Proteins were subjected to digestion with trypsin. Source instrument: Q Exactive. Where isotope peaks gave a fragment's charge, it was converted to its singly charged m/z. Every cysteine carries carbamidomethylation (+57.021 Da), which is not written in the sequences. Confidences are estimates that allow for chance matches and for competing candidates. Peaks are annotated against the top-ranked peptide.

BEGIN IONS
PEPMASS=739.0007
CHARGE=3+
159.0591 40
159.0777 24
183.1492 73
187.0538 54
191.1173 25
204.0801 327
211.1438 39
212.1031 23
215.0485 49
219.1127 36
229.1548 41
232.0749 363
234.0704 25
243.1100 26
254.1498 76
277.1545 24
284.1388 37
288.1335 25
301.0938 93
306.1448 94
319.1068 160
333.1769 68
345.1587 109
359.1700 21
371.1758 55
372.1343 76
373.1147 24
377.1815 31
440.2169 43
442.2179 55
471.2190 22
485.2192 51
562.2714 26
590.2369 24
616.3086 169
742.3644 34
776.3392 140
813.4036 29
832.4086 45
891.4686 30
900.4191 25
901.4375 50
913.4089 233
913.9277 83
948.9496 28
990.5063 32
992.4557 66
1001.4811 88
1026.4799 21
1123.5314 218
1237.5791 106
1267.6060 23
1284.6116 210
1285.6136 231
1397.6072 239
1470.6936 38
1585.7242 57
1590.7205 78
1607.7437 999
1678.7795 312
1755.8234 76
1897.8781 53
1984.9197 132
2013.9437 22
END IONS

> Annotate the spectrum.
{"333.1769": "y(3)+", "616.3086": "y(5)+", "776.3392": "y(6)+", "1026.4799": "y(8)+", "1123.5314": "y(9)+", "562.2714": "y(9)++", "1237.5791": "y(10)+", "1397.6072": "y(11)+", "1607.7437": "y(13)+", "1678.7795": "y(14)+", "948.9496": "y(16)++", "992.4557": "y(17)++", "232.0749": "b(2)+", "319.1068": "b(3)+", "1590.7205": "y(13)-NH3+", "301.0938": "b(3)-H2O+", "372.1343": "b(4)-H2O+", "590.2369": "b(6)-H2O+", "204.0801": "a(2)+", "159.0777": "internal AS", "183.1492": "internal PI-CO", "191.1173": "internal AF-CO", "211.1438": "internal PI", "212.1031": "internal NP", "219.1127": "internal AF", "284.1388": "internal PW", "288.1335": "internal SAF-H2O", "306.1448": "internal SAF", "371.1758": "internal PIC", "377.1815": "internal ASAF", "485.2192": "internal PICN"}

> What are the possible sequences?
{"CASAFAPICNPIHCPWGEK": 0.99}